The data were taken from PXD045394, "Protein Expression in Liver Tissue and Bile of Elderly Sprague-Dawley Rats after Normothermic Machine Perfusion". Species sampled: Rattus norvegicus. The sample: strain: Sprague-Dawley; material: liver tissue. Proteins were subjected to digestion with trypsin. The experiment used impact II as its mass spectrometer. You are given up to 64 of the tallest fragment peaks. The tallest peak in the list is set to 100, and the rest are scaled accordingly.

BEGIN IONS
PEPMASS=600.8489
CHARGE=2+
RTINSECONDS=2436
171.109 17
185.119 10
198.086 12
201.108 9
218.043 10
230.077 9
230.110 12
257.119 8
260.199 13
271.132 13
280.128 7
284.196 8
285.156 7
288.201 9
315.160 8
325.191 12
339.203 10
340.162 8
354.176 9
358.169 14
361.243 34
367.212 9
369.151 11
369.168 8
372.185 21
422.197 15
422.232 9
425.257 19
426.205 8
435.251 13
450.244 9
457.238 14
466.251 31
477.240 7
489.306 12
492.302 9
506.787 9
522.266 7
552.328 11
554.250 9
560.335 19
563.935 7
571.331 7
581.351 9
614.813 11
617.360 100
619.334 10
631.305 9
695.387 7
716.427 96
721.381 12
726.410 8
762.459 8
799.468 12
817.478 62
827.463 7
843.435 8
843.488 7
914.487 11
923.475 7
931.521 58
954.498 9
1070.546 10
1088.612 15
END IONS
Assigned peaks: 260.199 = y2; 361.243 = y3; 489.306 = y4; 560.335 = y5; 617.360 = y6; 716.427 = y7; 817.478 = y8; 931.521 = y9; 799.468 = y8-H2O; 914.487 = y9-NH3; 506.787 = y10-H2O++; 358.169 = internal-GAQT; 372.185 = internal-GVNT
Interpretation: LGVNTVGAQTLK
Certainty: almost certain, 99%
Modifications: none | Molecular formula: C52H93N15O17 | Monoisotopic mass: 1199.6874 Da | Share of listed intensity explained: 47% | Cleavages seen: 8 of 11 | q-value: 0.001 | From protein: L-serine dehydratase/L-threonine deaminase (Sds, P09367) | Location: 259-270 | Precursor neutral mass: 1199.683 Da | Cleavage: one end was not made by the enzyme | Order taken from the database: L1-V3, L11-K12